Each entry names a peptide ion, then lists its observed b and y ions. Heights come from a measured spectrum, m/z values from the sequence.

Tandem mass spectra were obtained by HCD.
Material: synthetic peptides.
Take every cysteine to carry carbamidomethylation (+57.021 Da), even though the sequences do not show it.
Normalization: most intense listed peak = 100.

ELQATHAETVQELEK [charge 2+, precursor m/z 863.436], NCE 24
147.113 : 28% <y1>
276.155 : 32% <y2>
371.193 : 26% <b3>
389.239 : 30% <y3>
442.230 : 21% <b4>
518.282 : 22% <y4>
543.277 : 20% <b5>
592.301 : 18% <y10++>
642.825 : 22% <y11++>
646.341 : 28% <y5>
669.320 : 40% <b12++>
678.344 : 41% <y12++>
680.336 : 29% <b6>
725.862 : 9% <b13++>
742.373 : 79% <y13++>
745.409 : 10% <y6>
751.373 : 27% <b7>
790.384 : 16% <b14++>
798.915 : 36% <y14++>
846.457 : 27% <y7>
880.416 : 25% <b8>
975.499 : 41% <y8>
981.464 : 12% <b9>
1046.536 : 75% <y9>
1080.532 : 25% <b10>
1183.595 : 100% <y10>
1208.591 : 23% <b11>
1284.643 : 51% <y11>
1337.633 : 29% <b12>
1355.680 : 32% <y12>
1450.717 : 26% <b13>
1579.760 : 30% <b14>

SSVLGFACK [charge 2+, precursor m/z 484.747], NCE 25
147.113 : 3% <y1>
175.071 : 14% <b2>
274.140 : 36% <b3>
307.143 : 8% <y2>
348.181 : 3% <y6++>
378.181 : 8% <y3>
387.224 : 7% <b4>
397.715 : 7% <y7++>
525.249 : 11% <y4>
582.270 : 100% <y5>
695.354 : 79% <y6>
794.423 : 22% <y7>
881.455 : 2% <y8>

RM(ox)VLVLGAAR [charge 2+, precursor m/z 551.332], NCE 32
175.119 : 100% <y1>
246.156 : 4% <y2>
364.728 : 3% <b6++>
374.215 : 11% <y4>
393.239 : 17% <b7++>
428.757 : 2% <b8++>
487.299 : 17% <y5>
516.296 : 4% <b4>
586.367 : 19% <y6>
615.365 : 18% <b5>
699.451 : 25% <y7>
728.449 : 13% <b6>
785.470 : 18% <b7>
798.520 : 38% <y8>
856.507 : 20% <b8>
927.544 : 19% <b9>
945.555 : 17% <y9>

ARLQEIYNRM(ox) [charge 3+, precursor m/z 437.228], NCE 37
166.053 : 3% <y1>
228.146 : 22% <b2>
235.148 : 2% <b4++>
299.669 : 2% <b5++>
300.134 : 2% <y4++>
322.154 : 5% <y2>
341.230 : 17% <b3>
436.197 : 32% <y3>
469.288 : 49% <b4>
598.331 : 100% <b5>
599.261 : 48% <y4>
711.415 : 6% <b6>

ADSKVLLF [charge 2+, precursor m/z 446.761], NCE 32
166.086 : 100% <y1>
187.071 : 13% <b2>
274.103 : 2% <b3>
279.170 : 9% <y2>
402.198 : 5% <b4>
501.267 : 21% <b5>
614.351 : 38% <b6>
706.450 : 5% <y6>
727.435 : 10% <b7>
821.477 : 3% <y7>

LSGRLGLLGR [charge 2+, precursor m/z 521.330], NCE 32
175.119 : 93% <y1>
201.123 : 48% <b2>
232.140 : 22% <y2>
314.711 : 4% <y6++>
345.224 : 18% <y3>
392.761 : 6% <y7++>
414.246 : 38% <b4>
421.272 : 22% <y8++>
458.309 : 11% <y4>
464.788 : 21% <y9++>
515.330 : 86% <y5>
527.330 : 6% <b5>
584.352 : 12% <b6>
628.414 : 100% <y6>
697.436 : 48% <b7>
810.520 : 44% <b8>
867.541 : 60% <b9>

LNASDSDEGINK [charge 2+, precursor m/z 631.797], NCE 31
147.113 : 16% <y1>
228.134 : 100% <b2>
261.156 : 36% <y2>
299.171 : 23% <b3>
374.240 : 4% <y3>
431.261 : 18% <y4>
560.304 : 19% <y5>
675.331 : 16% <y6>
762.363 : 41% <y7>
877.390 : 55% <y8>
964.422 : 70% <y9>
1035.459 : 94% <y10>
1149.502 : 22% <y11>

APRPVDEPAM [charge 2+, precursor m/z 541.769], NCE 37
150.058 : 23% <y1>
169.097 : 22% <b2>
221.095 : 12% <y2>
318.148 : 17% <y3>
318.677 : 5% <b6++>
325.198 : 10% <b3>
383.198 : 8% <b7++>
431.725 : 4% <b8++>
447.191 : 2% <y4>
521.319 : 9% <b5>
636.346 : 65% <b6>
765.389 : 100% <b7>
933.479 : 12% <b9>

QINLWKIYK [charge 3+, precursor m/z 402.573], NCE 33
147.113 : 59% <y1>
242.150 : 3% <b2>
276.181 : 6% <y4++>
310.176 : 100% <y2>
356.193 : 4% <b3>
369.221 : 6% <y5++>
423.260 : 85% <y3>
425.763 : 17% <y6++>
482.784 : 11% <y7++>
530.303 : 1% <b8++>
551.355 : 61% <y4>
737.434 : 51% <y5>
850.519 : 8% <y6>
964.561 : 6% <y7>

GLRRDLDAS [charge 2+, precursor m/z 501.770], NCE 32
106.050 : 12% <y1>
171.113 : 2% <b2>
177.087 : 5% <y2>
299.675 : 30% <b5++>
327.214 : 2% <b3>
356.217 : 3% <b6++>
413.730 : 100% <b7++>
449.249 : 9% <b8++>
598.342 : 1% <b5>
676.326 : 2% <y6>

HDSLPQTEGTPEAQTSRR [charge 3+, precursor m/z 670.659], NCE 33
175.119 : 8% <y1>
253.093 : 39% <b2>
339.664 : 1% <b6++>
340.125 : 18% <b3>
359.701 : 6% <y6++>
453.209 : 14% <b4>
472.749 : 6% <y8++>
551.784 : 12% <y10++>
616.305 : 4% <y11++>
666.829 : 7% <y12++>
678.321 : 3% <b6>
718.395 : 3% <y6>
730.858 : 5% <y13++>
779.384 : 100% <y14++>
835.926 : 12% <y15++>
847.438 : 1% <y7>
879.442 : 58% <y16++>
908.411 : 1% <b8>
936.956 : 44% <y17++>
944.491 : 4% <y8>
965.432 : 1% <b9>
1066.480 : 1% <b10>
1102.560 : 2% <y10>

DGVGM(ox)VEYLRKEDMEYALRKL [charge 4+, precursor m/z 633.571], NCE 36
132.102 : 40% <y1>
173.056 : 47% <b2>
260.197 : 15% <y2>
272.124 : 26% <b3>
300.713 : 7% <y5++>
329.146 : 9% <b4>
382.245 : 21% <y6++>
416.298 : 13% <y3>
446.766 : 3% <y7++>
476.181 : 3% <b5>
512.286 : 12% <y8++>
529.382 : 29% <y4>
569.800 : 4% <y9++>
600.419 : 54% <y5>
609.998 : 10% <y14+++>
653.012 : 19% <y15+++>
686.035 : 43% <y16+++>
698.369 : 7% <y11++>
735.047 : 16% <y17+++>
754.054 : 100% <y18+++>
763.482 : 53% <y6>
776.419 : 12% <y12++>
787.076 : 6% <y19+++>
832.961 : 13% <y13++>
892.525 : 19% <y7>
914.493 : 40% <y14++>
979.014 : 54% <y15++>
1023.566 : 18% <y8>
1028.548 : 44% <y16++>
1138.593 : 6% <y9>

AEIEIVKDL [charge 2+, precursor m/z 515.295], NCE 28
132.102 : 15% <y1>
201.087 : 100% <b2>
247.129 : 10% <y2>
314.171 : 23% <b3>
375.224 : 64% <y3>
415.255 : 27% <y7++>
443.214 : 21% <b4>
474.292 : 47% <y4>
556.298 : 8% <b5>
587.376 : 59% <y5>
655.366 : 5% <b6>
716.419 : 90% <y6>
829.503 : 53% <y7>
898.488 : 15% <b8>

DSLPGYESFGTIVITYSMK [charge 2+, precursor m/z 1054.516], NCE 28
278.153 : 1% <y2>
316.150 : 1% <b3>
365.185 : 2% <y3>
528.249 : 1% <y4>
629.296 : 8% <y5>
633.288 : 2% <b6>
742.380 : 7% <y6>
841.449 : 6% <y7>
896.945 : 100% <y16++>
953.487 : 7% <y17++>
954.533 : 1% <y8>
1055.581 : 3% <y9>
1112.602 : 10% <y10>
1259.670 : 7% <y11>
1346.702 : 10% <y12>
1475.745 : 5% <y13>